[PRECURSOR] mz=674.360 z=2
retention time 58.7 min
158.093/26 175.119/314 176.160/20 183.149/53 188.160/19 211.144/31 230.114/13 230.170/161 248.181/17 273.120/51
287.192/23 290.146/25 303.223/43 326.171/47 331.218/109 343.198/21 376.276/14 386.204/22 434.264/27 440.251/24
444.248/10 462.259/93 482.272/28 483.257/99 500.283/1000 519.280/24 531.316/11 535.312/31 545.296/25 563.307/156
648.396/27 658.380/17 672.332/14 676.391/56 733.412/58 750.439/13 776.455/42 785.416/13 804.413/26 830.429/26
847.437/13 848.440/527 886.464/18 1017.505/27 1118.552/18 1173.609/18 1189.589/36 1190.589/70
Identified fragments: 175.12 [y1] | 290.15 [y2] | 500.28 [y4] | 672.33 [y6] | 785.42 [y7] | 886.46 [y8] | 1017.51 [y9] | 331.22 [b1] | 462.26 [b2] | 563.31 [b3] | 676.39 [b4] | 733.41 [b5] | 848.44 [b6] | 1173.61 [b9] | 158.09 [y1-NH3] | 273.12 [y2-NH3] | 386.20 [y3-NH3] | 482.27 [y4-H2O] | 483.26 [y4-NH3] | 444.25 [b2-H2O] | 545.30 [b3-H2O] | 658.38 [b4-H2O] | 830.43 [b6-H2O] | 303.22 [a1] | 434.26 [a2] | 535.31 [a3] | 648.40 [a4] | 183.15 [int PL-CO] | 211.14 [int PL] | 326.17 [int DPL] | 230.17 [cleaved tag]
Candidates, best first:
1) (tmt)-TMTIGDPLDR, probability 99%
Chemical formula: C54[13C]4H99N14[15N]O19S
Matched intensity: 89%
Backbone bonds with an ion: 8 of 9
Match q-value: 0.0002
Neutral mass: 1346.705 Da
Order not shown by the fragments: P7-L8

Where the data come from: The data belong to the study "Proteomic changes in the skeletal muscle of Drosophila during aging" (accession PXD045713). Taxonomy: Drosophila melanogaster. The sample: run type: fraction series; strain: w1118; material: thorax (skeletal muscle), male; mixed conditions: age 1 week and 8 weeks; fraction: 15. The digest was prepared with trypsin. The instrument was Orbitrap Fusion, and the fragmentation method was HCD.